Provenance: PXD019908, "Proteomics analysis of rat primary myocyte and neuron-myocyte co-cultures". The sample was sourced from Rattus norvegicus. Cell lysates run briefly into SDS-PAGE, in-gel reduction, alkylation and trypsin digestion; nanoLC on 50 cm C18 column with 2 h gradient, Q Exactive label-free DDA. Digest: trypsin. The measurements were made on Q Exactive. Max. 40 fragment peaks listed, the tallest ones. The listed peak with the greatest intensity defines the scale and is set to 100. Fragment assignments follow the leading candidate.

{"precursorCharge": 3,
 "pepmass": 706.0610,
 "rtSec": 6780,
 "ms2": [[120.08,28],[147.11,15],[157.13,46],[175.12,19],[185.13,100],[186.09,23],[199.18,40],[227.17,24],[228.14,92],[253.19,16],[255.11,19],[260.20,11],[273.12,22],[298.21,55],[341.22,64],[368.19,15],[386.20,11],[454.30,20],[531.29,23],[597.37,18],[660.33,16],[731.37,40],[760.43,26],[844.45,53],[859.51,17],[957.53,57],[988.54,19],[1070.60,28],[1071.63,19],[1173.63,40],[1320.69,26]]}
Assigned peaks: 147.11 = y1 +K | 260.20 = y2 +L | 597.37 = y5 +SHL | 760.43 = y6 +Y | 859.51 = y7 +V | 988.54 = y8 +E | 1173.63 = y10 +GQ | 1320.69 = y11 +F | 185.13 = b2 +LA | 298.21 = b3 +L | 844.45 = y15-H2O²⁺ | 957.53 = y17-H2O²⁺ | 157.13 = a2 | 186.09 = internal GQ | 199.18 = internal LI-CO | 227.17 = internal LI | 255.11 = internal GQS-H2O | 273.12 = internal GQS | 386.20 = internal IGQS | 120.08 = immonium F
Proposed peptide: LALIGQSLFGQEVYSHLLK, 0.99
Explained intensity: 65%
Order not shown by the fragments: L1-A2, I4-L8, G10-Q11, S15-L17